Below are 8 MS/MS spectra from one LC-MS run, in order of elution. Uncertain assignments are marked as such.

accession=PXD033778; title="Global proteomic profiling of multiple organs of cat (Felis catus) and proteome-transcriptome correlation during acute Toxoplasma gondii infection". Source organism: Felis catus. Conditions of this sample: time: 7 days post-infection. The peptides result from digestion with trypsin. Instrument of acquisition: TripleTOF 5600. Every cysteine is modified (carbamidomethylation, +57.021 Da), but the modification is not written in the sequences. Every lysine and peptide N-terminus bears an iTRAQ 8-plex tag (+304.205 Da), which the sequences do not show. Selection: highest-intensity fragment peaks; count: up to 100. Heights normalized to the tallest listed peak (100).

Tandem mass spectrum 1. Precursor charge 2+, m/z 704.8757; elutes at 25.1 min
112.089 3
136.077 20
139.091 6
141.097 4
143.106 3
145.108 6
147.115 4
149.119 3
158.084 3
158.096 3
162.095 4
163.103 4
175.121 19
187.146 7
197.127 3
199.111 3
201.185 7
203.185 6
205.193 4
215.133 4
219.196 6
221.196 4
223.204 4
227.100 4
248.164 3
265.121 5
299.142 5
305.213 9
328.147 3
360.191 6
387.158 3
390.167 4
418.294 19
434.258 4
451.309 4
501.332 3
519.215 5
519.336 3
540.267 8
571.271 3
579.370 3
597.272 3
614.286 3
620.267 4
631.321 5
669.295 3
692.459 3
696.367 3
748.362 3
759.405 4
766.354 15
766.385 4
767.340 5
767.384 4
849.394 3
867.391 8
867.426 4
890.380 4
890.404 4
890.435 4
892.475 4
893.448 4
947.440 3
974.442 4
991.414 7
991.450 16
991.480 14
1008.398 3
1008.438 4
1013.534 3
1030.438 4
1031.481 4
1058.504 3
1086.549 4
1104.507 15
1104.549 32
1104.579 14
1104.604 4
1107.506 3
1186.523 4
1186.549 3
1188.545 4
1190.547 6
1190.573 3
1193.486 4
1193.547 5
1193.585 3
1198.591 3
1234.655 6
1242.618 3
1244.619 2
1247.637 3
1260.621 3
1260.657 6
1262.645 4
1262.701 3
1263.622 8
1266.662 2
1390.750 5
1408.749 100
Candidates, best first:
- LTMQNLNDR, weak
- ITMQNLNDR, very weak
Observed mass: 1407.737 Da
Identified fragments under the best match: y1 (175.121), y5 (631.321), y7 (890.404), y8 (991.450), b1 (418.294), b2 (519.336), b5 (892.475), b8 (1234.655), y3-NH3 (387.158), y5-NH3 (614.286), y8-NH3 (974.442), b2-H2O (501.332), parent-NH3++ (696.367)

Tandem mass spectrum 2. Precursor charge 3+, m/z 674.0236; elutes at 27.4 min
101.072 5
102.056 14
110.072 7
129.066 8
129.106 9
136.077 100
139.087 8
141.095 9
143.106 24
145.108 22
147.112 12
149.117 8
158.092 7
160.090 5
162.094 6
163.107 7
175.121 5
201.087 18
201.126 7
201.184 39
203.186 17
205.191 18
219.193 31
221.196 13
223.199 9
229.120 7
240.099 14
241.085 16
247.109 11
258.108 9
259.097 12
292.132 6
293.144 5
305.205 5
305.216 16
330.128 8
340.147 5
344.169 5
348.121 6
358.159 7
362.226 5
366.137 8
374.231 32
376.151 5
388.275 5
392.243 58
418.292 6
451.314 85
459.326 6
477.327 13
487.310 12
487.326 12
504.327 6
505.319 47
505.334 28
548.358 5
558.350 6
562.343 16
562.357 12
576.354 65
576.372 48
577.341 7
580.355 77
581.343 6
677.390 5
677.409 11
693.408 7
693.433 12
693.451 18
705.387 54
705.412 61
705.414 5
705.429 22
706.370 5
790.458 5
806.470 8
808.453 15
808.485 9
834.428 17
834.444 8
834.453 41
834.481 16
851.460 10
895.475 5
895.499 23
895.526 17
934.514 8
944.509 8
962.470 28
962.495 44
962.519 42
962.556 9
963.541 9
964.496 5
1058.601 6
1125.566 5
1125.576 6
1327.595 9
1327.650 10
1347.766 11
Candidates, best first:
- SIAEEQYSDLEK, very strong
Precursor error: -6.5 ppm; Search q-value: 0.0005; Observed mass: 2019.049 Da; Residues the ladder does not order: none
Identified fragments: y1 (451.314), y2 (580.355), y3 (693.451), y4 (808.485), y5 (895.499), b1 (392.243), b2 (505.334), b3 (576.372), b4 (705.412), b5 (834.453), b6 (962.519), b7 (1125.576), b9 (1327.650), y2-H2O (562.357), y4-H2O (790.458), b2-H2O (487.310), b3-H2O (558.350), b6-H2O (944.509), a2 (477.327), a6 (934.514), immonium Q (101.072), immonium E (102.056), immonium Y (136.077), intact tag (305.216)

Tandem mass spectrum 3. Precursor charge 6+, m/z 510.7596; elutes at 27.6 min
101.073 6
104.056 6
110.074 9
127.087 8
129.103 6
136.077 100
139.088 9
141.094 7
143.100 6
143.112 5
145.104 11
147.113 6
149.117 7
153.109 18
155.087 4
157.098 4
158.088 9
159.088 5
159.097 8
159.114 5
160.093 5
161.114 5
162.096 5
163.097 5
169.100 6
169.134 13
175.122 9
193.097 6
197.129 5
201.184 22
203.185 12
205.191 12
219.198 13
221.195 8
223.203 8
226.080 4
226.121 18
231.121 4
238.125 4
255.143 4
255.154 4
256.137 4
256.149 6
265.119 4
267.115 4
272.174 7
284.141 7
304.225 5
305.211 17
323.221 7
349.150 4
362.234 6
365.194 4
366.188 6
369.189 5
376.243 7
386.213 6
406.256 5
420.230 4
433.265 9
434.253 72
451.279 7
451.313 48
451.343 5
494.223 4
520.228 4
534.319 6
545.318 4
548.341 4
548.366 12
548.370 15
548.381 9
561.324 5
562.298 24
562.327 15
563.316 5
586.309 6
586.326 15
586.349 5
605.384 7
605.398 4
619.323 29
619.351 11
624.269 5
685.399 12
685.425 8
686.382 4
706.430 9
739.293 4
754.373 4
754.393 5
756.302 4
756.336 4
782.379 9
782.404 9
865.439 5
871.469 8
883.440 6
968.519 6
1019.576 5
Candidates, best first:
- EQGYTPSGTGNQNPAGMYPVTGPK, strong
Precursor error: -4.6 ppm; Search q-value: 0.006; Observed mass: 3058.514 Da; Residues the ladder does not order: Q2-G3, P6-V20
Identified fragments: y1 (451.313), y2 (548.370), y3 (605.398), y4 (706.430), b1 (434.253), b3 (619.323), b4 (782.404), b5 (883.440), b5-H2O (865.439), a1 (406.256), a2 (534.319), int(QGY) (349.150), immonium Y (136.077), intact tag (305.211)

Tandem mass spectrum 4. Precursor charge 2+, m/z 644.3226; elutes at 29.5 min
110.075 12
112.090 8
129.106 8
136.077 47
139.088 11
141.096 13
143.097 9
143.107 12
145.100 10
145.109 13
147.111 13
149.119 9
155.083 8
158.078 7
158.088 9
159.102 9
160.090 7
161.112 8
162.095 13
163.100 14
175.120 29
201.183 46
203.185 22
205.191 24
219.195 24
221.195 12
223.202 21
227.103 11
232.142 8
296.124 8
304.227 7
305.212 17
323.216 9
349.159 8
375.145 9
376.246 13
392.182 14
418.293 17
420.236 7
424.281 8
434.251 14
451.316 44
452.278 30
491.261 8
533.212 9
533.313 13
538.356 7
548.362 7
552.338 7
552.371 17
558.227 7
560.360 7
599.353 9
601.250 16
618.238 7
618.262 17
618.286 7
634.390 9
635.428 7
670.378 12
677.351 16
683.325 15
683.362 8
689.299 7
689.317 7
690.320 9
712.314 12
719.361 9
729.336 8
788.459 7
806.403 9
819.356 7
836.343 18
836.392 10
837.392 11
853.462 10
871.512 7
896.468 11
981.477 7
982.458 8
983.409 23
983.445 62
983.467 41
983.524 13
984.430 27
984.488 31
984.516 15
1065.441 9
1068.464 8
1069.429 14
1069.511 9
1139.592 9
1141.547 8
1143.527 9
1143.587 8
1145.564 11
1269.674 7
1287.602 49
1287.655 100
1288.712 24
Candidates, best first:
- FFAPECGR, strong
Precursor error: -6.1 ppm; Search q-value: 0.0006; Observed mass: 1286.631 Da; Residues the ladder does not order: P4-E5
Identified fragments: y1 (175.120), y2 (232.142), y5 (618.262), y6 (689.299), b1 (452.278), b2 (599.353), b3 (670.378), b5 (896.468), y3-NH3 (375.145), y5-NH3 (601.250), y7-NH3 (819.356), a1 (424.281), intact tag (305.212)

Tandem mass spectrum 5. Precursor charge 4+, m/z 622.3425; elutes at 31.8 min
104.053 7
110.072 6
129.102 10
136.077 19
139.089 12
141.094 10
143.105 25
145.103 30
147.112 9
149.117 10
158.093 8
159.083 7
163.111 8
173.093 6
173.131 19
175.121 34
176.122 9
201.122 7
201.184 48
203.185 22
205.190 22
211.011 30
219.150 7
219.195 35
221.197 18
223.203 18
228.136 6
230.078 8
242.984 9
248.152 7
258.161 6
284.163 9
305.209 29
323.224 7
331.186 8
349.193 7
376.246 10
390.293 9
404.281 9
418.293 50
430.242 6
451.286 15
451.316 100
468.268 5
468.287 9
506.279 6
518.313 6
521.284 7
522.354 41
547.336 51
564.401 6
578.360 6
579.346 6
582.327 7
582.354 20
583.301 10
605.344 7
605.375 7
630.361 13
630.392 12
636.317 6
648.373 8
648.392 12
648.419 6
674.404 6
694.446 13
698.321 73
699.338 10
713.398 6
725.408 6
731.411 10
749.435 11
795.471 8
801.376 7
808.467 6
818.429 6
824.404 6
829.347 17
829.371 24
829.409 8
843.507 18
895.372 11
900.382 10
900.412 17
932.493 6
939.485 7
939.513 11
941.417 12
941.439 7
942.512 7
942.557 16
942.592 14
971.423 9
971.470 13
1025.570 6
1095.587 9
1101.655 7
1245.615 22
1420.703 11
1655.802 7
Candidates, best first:
- LETTSNQDNLASITATAK, strong
Precursor error: -3.1 ppm; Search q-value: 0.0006; Observed mass: 2485.341 Da; Residues the ladder does not order: S5-L10, A11-T14, A15-T16
Identified fragments: y1 (451.316), y2 (522.354), y4 (694.446), b1 (418.293), b2 (547.336), b3 (648.392), b4 (749.435), b10 (1420.703), b4-H2O (731.411), b6-H2O (932.493), intact tag (305.209)

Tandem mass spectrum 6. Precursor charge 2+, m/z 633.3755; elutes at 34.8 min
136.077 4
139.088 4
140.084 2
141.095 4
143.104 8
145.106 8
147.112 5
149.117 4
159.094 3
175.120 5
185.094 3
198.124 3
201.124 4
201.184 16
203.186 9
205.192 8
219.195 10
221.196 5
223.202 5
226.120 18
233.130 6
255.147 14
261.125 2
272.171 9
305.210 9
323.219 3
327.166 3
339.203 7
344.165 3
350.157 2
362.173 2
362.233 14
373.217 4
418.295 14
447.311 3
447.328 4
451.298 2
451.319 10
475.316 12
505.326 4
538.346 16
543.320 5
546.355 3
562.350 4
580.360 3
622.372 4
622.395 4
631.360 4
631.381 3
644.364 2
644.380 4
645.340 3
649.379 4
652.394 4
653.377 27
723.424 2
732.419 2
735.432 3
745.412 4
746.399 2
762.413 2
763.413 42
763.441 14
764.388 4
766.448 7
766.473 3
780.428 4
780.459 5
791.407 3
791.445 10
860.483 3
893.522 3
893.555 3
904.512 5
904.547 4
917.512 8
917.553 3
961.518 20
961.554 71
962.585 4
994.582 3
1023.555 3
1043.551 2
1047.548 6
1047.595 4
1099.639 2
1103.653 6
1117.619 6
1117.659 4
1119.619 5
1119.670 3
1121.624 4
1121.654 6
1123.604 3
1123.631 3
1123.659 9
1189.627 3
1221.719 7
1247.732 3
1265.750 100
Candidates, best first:
- GLFTGLTPR, strong
Precursor error: -6.5 ppm; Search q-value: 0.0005; Observed mass: 1264.736 Da; Residues the ladder does not order: none
Identified fragments: y1 (175.120), y2 (272.171), y3 (373.217), y5 (543.320), y6 (644.380), y7 (791.445), y8 (904.512), b1 (362.233), b2 (475.316), b3 (622.395), b4 (723.424), b5 (780.459), b6 (893.555), b7 (994.582), y2-NH3 (255.147), a2 (447.328), parent (1265.750), intact tag (305.210)

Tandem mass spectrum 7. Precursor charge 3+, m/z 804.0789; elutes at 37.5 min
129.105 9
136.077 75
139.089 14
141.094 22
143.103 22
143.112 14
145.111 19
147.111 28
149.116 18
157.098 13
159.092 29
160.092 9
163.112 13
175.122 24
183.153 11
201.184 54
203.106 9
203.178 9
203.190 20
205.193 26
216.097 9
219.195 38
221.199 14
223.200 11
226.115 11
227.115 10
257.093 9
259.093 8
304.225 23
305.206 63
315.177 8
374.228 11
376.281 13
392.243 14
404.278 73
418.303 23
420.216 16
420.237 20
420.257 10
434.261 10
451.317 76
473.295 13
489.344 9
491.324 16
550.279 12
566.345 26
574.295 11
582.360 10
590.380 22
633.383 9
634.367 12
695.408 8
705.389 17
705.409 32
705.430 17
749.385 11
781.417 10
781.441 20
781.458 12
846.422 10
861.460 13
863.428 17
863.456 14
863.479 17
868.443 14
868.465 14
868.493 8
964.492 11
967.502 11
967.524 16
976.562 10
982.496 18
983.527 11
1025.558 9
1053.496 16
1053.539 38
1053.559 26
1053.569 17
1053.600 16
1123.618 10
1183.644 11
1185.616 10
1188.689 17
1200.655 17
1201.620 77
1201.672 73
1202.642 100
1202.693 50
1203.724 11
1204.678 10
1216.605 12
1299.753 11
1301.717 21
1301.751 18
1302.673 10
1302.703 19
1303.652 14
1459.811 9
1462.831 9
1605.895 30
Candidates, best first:
- SVVDYNAYAGVWSQDK, strong
Precursor error: -11.5 ppm; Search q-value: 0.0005; Observed mass: 2409.215 Da; Residues the ladder does not order: G10-V11, S13-Q14
Identified fragments: y1 (451.317), y2 (566.345), y4 (781.441), y5 (967.524), y7 (1123.618), b1 (392.243), b3 (590.380), b4 (705.409), b5 (868.465), b6 (982.496), b7 (1053.559), b8 (1216.605), b2-H2O (473.295), b6-H2O (964.492), a7 (1025.558), immonium Y (136.077), immonium W (159.092)

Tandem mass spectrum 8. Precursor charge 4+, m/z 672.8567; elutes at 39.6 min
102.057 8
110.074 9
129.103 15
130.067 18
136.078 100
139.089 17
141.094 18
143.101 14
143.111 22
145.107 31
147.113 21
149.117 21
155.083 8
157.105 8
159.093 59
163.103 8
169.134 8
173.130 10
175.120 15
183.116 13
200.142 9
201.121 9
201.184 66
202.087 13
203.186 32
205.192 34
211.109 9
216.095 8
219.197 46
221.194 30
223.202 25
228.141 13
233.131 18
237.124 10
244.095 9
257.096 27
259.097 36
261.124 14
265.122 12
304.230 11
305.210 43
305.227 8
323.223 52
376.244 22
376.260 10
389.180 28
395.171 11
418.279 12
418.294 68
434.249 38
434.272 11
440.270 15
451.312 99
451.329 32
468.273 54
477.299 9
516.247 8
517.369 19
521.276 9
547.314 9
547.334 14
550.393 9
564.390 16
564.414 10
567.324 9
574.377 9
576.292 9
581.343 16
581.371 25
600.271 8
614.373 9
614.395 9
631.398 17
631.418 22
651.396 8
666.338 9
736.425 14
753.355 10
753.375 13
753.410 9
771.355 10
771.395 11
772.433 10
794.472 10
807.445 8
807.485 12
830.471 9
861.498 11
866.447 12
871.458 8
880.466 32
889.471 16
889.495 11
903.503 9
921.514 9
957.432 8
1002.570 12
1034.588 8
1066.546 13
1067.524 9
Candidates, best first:
- ATTSTNWMLESQNINELK, strong
Precursor error: -2.7 ppm; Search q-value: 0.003; Observed mass: 2687.398 Da; Residues the ladder does not order: T3-N6, M8-I14, N15-L17
Identified fragments: y1 (451.312), y4 (807.485), b1 (376.244), b2 (477.299), b6 (880.466), b7 (1066.546), immonium W (159.093), intact tag (305.210)